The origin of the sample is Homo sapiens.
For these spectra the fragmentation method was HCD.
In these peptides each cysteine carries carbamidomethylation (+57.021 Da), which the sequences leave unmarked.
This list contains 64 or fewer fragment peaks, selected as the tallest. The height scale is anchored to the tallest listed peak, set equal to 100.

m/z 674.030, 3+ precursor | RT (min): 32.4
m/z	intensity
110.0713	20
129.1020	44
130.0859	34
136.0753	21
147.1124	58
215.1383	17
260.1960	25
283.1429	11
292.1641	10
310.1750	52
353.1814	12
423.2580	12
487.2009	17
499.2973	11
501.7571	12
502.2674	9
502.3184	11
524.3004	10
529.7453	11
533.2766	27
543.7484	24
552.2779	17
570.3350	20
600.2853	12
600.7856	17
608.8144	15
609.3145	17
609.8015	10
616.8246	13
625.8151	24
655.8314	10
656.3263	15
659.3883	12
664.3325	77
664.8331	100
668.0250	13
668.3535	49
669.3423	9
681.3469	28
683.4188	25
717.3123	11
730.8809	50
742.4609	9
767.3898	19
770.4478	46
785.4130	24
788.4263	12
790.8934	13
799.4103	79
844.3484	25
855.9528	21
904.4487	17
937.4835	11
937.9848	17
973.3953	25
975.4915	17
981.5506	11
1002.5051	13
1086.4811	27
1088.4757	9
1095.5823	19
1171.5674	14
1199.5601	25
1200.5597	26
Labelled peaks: 147.1124 (y1), 310.1750 (y2), 423.2580 (y3), 659.3883 (y5), 788.4263 (y6), 625.8151 (y10(2+)), 499.2973 (b4), 570.3350 (b5), 683.4188 (b6), 770.4478 (b7), 981.5506 (b9), 1095.5823 (b10), 616.8246 (b11(2+)), 681.3469 (b12(2+)), 730.8809 (b13(2+)), 799.4103 (b14(2+)), 855.9528 (b15(2+)), 937.4835 (b16(2+)), 129.1020 (y1-H2O), 130.0859 (y1-NH3), 292.1641 (y2-H2O), 790.8934 (b14-NH3(2+)), 668.0250 (precursor-H2O(3+)), 668.3535 (precursor-NH3(3+)), 110.0713 (immonium H), 136.0753 (immonium Y), 937.9848 (b16(2+) iso1)
Peptide: RTQIALSPNNHEVHIYK
Est. probability: 99%
Modifications: none
Molecular formula: C89H142N28O26
Explained intensity: 49%
Bonds covered: 12 of 16
Order taken from the database: R1-I4, P8-N9